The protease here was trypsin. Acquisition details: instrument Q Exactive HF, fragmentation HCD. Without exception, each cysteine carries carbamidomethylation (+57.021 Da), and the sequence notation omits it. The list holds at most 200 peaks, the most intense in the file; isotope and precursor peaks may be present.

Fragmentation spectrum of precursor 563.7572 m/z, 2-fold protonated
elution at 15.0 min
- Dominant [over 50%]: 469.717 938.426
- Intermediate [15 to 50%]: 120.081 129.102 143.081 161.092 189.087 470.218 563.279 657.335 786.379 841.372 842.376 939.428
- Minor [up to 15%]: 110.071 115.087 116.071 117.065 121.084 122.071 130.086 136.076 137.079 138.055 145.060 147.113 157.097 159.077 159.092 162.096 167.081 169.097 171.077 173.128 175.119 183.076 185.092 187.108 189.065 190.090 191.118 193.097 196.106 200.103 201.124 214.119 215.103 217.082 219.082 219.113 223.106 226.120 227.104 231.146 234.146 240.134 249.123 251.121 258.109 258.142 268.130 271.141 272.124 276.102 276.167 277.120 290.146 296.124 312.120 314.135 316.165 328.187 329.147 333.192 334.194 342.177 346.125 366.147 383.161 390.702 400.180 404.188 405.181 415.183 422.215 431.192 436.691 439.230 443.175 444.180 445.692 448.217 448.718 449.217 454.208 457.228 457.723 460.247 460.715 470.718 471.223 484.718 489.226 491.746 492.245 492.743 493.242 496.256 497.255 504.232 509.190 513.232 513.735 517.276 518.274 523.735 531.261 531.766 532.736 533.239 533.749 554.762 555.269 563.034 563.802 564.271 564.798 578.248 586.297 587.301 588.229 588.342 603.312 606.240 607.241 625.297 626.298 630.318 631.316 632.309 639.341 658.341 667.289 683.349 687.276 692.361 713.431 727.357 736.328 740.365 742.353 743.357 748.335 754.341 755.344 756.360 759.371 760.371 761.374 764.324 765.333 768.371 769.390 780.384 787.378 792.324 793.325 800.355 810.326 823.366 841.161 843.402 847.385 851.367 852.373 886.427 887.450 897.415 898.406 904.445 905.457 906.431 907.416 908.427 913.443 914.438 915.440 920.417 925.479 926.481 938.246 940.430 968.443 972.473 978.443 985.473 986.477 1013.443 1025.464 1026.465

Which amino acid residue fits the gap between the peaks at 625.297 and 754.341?
The gap comes to 129.044. The residue that fits is glutamate (E), residue mass 129.043.

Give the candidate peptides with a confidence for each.
TSPSEEYWK
How sure: 0.99

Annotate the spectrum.
129.102 [y1-H2O+], 130.086 [y1-NH3+], 136.076 [Imm-Y], 137.079 [Imm-Y M+1], 147.113 [y1+], 157.097 [internal SP-CO], 159.092 [Imm-W], 161.092 [a2+], 162.096 [a2+ M+1], 167.081 [internal SP-H2O], 171.077 [b2-H2O+], 185.092 [internal SP], 189.087 [b2+], 190.090 [b2+ M+1], 217.082 [internal SE], 258.142 [a3+], 268.130 [b3-H2O+], 272.124 [internal SPS], 296.124 [internal PSE-H2O], 314.135 [internal PSE], 316.165 [y2-NH3+], 333.192 [y2+], 334.194 [y2+ M+1], 346.125 [internal SEE], 443.175 [internal PSEE], 444.180 [internal PSEE M+1], 460.715 [y7-H2O++], 469.717 [y7++], 470.218 [y7++ M+1], 470.718 [y7++ M+2], 496.256 [y3+], 504.232 [y8-H2O++], 509.190 [internal SEEY], 513.232 [y8++], 513.735 [y8++ M+1], 606.240 [internal PSEEY], 607.241 [internal PSEEY M+1], 625.297 [y4+], 626.298 [y4+ M+1], 736.328 [y5-H2O+], 754.341 [y5+], 755.344 [y5+ M+1], 792.324 [internal PSEEYW], 793.325 [internal PSEEYW M+1], 823.366 [y6-H2O+], 841.372 [y6+], 842.376 [y6+ M+1], 920.417 [y7-H2O+], 938.426 [y7+], 939.428 [y7+ M+1], 940.430 [y7+ M+2], 1025.464 [y8+], 1026.465 [y8+ M+1]
Likely interfering peptide: AAAQEAFYTR/2 at m/z 564.28, with 143.081 [b2+], 175.119 [y1+], 214.119 [b3+], 276.167 [y2+], 342.177 [b4+], 439.230 [y3+], 471.223 [b5+], 586.297 [y4+], 657.335 [y5+], 786.379 [y6+], 914.438 [y7+], 985.473 [y8+]